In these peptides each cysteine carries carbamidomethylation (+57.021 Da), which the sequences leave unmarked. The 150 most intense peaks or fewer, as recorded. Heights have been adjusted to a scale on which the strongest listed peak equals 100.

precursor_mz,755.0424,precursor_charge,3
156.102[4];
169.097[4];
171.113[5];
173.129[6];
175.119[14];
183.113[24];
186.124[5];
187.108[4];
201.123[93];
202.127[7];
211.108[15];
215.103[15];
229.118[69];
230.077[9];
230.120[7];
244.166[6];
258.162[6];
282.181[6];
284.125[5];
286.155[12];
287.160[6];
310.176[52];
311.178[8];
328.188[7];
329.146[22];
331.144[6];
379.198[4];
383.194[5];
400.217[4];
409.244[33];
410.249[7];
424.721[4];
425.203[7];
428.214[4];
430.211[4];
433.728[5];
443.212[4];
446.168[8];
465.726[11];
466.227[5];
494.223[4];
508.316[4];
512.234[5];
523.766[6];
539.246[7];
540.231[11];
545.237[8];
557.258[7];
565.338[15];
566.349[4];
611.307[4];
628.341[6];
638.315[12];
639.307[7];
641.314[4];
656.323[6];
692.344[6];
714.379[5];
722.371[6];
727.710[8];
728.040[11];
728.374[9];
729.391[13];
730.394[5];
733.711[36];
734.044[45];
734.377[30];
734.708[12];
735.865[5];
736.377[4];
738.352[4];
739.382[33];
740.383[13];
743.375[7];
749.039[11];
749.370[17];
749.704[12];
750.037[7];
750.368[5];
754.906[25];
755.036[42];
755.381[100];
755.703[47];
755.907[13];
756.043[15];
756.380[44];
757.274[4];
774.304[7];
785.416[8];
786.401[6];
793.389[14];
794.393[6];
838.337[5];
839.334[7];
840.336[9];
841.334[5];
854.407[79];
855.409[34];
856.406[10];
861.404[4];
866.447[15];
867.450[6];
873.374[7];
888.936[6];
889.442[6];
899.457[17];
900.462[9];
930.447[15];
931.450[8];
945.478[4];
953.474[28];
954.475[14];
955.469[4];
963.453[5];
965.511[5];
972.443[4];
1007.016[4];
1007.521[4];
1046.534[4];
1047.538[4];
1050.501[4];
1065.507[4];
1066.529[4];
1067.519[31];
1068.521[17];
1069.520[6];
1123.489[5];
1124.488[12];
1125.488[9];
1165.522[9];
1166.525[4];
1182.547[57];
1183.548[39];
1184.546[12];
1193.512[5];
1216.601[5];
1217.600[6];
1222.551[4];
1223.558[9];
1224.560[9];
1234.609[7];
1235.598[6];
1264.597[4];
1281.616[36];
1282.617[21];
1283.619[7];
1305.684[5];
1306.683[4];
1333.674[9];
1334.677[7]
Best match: SLREEVANFSTVHTQM(+15.99)LER [very high]
PTMs: oxidation on M16; Molecular formula: C95H155N29O33S; Precursor error: -0.4 ppm; Explained intensity: 29%; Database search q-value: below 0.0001; From protein: SH3 domain-containing protein (Esi_0131_0026, D8LEH1); Organism: Ectocarpus siliculosus; Precursor neutral mass: 2262.105 Da; Stretches of unproven order: S1-L2, R3-V6, S10-T11, Q15-E18
Matched peaks: [(173.13, "a2"), (175.12, "y1"), (183.11, "b2-H2O"), (201.12, "b2"), (202.13, "b2 iso1"), (286.16, "y2-H2O"), (400.22, "y3-NH3"), (433.73, "y7-CH4SO++"), (465.73, "y7++"), (466.23, "y7++ iso1"), (523.77, "b9++"), (628.34, "y5-CH4SO"), (692.34, "y5"), (714.38, "b6"), (729.39, "y6-CH4SO"), (730.39, "y6-CH4SO iso1"), (733.71, "prec-CH4SO+++"), (734.04, "prec-CH4SO+++ iso1"), (734.38, "prec-CH4SO+++ iso2"), (734.71, "prec-CH4SO+++ iso3"), (735.87, "b13++"), (749.04, "prec-H2O+++"), (749.37, "prec-NH3+++"), (749.70, "prec-NH3+++ iso1"), (750.04, "prec-NH3+++ iso2"), (750.37, "prec-NH3+++ iso3"), (785.42, "b7"), (786.40, "b14++"), (793.39, "y6"), (794.39, "y6 iso1"), (866.45, "y7-CH4SO"), (867.45, "y7-CH4SO iso1"), (899.46, "b8"), (900.46, "b8 iso1"), (930.45, "y7"), (931.45, "y7 iso1"), (965.51, "y8-CH4SO"), (1046.53, "b9"), (1047.54, "b9 iso1"), (1216.60, "b11-H2O"), (1217.60, "y10"), (1234.61, "b11"), (1305.68, "a12"), (1306.68, "a12 iso1"), (1333.67, "b12"), (1334.68, "b12 iso1")]

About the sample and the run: The sample comes from Ectocarpus siliculosus. Conditions of this sample: strain: Ec32; material: histones from isolated nuclei; extract: acid-extracted histones, SDS-PAGE gel band, protease digest. The peptides come from proteins digested with trypsin. Measured on Q Exactive HF-X (HCD).